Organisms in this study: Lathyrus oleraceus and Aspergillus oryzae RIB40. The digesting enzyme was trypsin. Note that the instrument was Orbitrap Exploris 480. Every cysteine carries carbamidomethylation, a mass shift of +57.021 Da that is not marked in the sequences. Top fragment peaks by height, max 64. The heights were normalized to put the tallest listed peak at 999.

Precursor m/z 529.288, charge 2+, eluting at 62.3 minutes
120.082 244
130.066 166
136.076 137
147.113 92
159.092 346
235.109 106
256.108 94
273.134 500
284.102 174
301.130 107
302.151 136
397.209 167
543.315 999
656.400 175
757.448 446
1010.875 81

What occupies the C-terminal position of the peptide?
K, that is, lysine.

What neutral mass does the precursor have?
Result 1056.561 Da; calc: (m/z − 1.00728) × 2.

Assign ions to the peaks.
y1 = 147.113 | imm W = 159.092 | a2 = 273.134 | b2-NH3 = 284.102 | b2 = 301.130 | internal PGLE = 397.209 | y5 = 543.315 | y6 = 656.400 | y7 = 757.448

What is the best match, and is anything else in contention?
- NWTIPGLEK (confidence 99%)

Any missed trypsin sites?
None were missed.